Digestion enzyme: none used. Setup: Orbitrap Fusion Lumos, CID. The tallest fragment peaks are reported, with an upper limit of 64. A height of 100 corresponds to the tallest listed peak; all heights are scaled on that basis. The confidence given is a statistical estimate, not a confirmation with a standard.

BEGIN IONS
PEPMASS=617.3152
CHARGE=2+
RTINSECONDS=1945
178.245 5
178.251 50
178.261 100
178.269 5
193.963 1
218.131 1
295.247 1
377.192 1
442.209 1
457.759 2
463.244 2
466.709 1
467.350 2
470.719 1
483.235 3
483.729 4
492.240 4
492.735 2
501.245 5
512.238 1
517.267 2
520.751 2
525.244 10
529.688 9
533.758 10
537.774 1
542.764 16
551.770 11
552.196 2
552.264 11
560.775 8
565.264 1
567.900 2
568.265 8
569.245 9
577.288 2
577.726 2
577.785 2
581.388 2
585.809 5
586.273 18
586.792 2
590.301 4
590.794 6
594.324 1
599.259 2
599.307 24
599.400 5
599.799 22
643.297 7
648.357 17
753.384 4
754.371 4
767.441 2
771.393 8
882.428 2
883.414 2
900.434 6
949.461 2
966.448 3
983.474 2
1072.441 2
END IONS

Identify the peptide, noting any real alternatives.
1) QRWDGKETTI: 0.99

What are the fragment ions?
377.192  b_6-H2O++
442.209  b_7-NH3++
463.244  y_4
492.240  b_8-H2O++
492.735  b_8-NH3++
501.245  b_8++
542.764  b_9-H2O++
551.770  b_9++
568.265  b_4-H2O
569.245  b_4-NH3
586.273  b_4
643.297  b_5
648.357  y_6
753.384  b_6-H2O
754.371  b_6-NH3
771.393  b_6
882.428  b_7-H2O
883.414  b_7-NH3
900.434  b_7
949.461  y_8
983.474  b_8-H2O

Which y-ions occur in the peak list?
y4, y6 and y8.

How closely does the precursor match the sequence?
The calculated value is m/z 617.3148, and the resulting error is +0.7 ppm.

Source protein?
Myelin P2 protein (PMP2, P02689), residues 96 to 105.